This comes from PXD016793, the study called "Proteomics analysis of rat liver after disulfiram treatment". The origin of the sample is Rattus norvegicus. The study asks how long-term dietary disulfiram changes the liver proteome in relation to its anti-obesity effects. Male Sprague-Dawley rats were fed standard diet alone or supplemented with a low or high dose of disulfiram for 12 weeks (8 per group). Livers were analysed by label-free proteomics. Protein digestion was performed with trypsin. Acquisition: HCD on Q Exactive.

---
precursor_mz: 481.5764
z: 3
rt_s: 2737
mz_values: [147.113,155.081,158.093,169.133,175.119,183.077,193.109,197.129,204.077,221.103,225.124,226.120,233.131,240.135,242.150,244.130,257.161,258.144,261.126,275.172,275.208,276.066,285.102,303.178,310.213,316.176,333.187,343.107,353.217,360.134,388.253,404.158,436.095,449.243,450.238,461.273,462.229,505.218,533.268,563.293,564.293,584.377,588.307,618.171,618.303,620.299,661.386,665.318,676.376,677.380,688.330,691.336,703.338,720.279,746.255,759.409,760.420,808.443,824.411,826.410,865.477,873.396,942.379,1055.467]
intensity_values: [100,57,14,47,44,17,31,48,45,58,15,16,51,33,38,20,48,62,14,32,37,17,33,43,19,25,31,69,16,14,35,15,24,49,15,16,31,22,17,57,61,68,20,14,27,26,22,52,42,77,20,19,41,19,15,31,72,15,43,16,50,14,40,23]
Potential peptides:
  LQ[Ammonia-loss]AC[Carbamidomethyl]C[Carbamidomethyl]DKPVLQK (confidence 0.25)
Precursor neutral mass: 1441.707 Da
Peaks accounted for:
147.113  y1
197.129  a2
225.124  b2
257.161  y2-18
258.144  y2-17
275.172  y2
388.253  y3
584.377  y5
665.318  y11^2+
1055.467  b9